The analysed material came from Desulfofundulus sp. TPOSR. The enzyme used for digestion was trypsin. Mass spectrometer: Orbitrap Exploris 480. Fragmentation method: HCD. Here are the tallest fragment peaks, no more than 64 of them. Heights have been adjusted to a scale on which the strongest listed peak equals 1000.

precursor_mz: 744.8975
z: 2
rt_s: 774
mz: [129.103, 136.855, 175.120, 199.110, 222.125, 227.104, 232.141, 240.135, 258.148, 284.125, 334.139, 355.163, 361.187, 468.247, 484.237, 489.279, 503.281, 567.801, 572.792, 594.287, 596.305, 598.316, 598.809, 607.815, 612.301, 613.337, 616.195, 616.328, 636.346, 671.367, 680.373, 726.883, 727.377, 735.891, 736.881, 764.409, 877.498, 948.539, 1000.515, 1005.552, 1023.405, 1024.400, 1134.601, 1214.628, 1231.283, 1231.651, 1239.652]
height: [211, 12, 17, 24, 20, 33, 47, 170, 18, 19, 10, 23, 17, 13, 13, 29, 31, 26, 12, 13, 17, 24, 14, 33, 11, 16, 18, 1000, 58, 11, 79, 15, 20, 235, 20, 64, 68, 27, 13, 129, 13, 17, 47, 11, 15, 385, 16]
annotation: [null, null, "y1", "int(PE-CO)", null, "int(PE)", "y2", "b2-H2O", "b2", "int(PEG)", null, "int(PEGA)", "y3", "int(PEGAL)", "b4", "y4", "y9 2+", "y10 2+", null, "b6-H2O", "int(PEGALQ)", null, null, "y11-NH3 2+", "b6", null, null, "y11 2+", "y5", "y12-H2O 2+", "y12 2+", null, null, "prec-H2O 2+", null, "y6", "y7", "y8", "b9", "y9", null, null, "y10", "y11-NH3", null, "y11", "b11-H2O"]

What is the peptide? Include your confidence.
EKPEGALQFKEGR (prob. 99%)